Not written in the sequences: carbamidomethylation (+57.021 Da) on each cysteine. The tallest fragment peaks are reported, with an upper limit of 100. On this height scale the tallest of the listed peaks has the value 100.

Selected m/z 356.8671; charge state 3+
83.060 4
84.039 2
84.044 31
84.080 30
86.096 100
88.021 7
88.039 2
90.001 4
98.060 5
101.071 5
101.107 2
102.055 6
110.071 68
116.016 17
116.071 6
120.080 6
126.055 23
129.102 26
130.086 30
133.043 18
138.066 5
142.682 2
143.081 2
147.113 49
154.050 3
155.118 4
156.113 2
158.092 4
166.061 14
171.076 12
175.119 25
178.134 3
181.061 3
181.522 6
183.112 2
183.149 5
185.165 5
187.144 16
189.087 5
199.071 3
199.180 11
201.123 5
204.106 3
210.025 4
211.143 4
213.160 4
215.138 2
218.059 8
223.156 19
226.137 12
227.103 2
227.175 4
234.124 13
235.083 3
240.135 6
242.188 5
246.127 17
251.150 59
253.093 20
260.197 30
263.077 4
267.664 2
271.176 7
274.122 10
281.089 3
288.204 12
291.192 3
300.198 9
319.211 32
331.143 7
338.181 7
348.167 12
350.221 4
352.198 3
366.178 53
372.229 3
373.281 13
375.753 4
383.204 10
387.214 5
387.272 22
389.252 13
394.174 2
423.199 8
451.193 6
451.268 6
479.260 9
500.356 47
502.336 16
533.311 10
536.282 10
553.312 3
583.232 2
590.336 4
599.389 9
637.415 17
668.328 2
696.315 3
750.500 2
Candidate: LHDIGCLLK
Certainty: 0.99
Mods: only the fixed ones | Calculated monoisotopic mass: 1067.5798 Da | Precursor mass error: -0.3 ppm | Cleavages seen: 7 of 8 | From protein: Spindle assembly abnormal protein 6 N-terminal domain-containing protein (TGME49_301420, A0A125YIU0) | Protein positions: 206-214 | Protein's organism: Toxoplasma gondii
Peak annotations: y1 = 147.113; y2 = 260.197; y3 = 373.281; y3²⁺ = 187.144; y4 = 533.311; y5 = 590.336; b2 = 251.150; b3 = 366.178; b4 = 479.260; b4²⁺ = 240.135; b5 = 536.282; b6 = 696.315; y1-H2O = 129.102; y1-NH3 = 130.086; y2-H2O = 242.188; b3-H2O = 348.167; a2 = 223.156; a3 = 338.181; a4 = 451.268; internal-LL-CO = 199.180; internal-GC = 218.059; internal-LL = 227.175; internal-CL-CO = 246.127; internal-HD = 253.093; internal-CL = 274.122; internal-IGC = 331.143; internal-HDIG = 423.199; K-NH3 immonium = 84.080; L/I immonium = 86.096; D immonium = 88.039; K immonium = 101.107; H immonium = 110.071; C(cam) immonium = 133.043

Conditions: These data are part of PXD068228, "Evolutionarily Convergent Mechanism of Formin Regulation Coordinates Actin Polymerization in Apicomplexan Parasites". The origin of the sample is Toxoplasma gondii ME49. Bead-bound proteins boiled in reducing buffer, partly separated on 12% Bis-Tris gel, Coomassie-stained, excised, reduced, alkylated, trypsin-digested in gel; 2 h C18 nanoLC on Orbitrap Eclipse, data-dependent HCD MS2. Sample details: strain: ME49; extract: in-gel tryptic digest. Protease used: trypsin. These spectra were measured on Orbitrap Eclipse.